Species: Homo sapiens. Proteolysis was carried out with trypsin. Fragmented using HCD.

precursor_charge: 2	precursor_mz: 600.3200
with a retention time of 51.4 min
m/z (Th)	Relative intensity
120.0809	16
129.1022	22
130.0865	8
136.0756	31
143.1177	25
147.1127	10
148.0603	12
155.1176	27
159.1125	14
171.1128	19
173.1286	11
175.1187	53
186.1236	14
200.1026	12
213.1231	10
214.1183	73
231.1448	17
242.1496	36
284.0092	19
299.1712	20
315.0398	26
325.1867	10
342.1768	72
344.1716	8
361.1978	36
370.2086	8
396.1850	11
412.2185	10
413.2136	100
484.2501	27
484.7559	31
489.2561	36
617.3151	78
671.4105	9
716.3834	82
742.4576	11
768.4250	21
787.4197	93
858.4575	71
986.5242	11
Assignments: 143.1177 = int(AV-CO), 171.1128 = int(AV), 175.1187 = y1, 186.1236 = a2, 200.1026 = int(QA), 214.1183 = b2, 242.1496 = int(LQ), 299.1712 = int(AVQ), 342.1768 = b3, 344.1716 = y2-NH3, 361.1978 = y2, 370.2086 = int(QAAV), 396.1850 = b4-NH3, 413.2136 = b4, 484.2501 = b5, 489.2561 = y3, 617.3151 = y4, 716.3834 = y5, 787.4197 = y6, 858.4575 = y7, 986.5242 = y8
Best candidate: [Carbamyl]-GLQAAVQQWR (confidence 99%)
Chemical formula: C52H82N18O15 | Intensity explained: 74% | Backbone bonds with an ion: 8 of 9 | Taxon: Homo sapiens | Precursor neutral mass: 1198.625 Da | Stretches of unproven order: G1-L2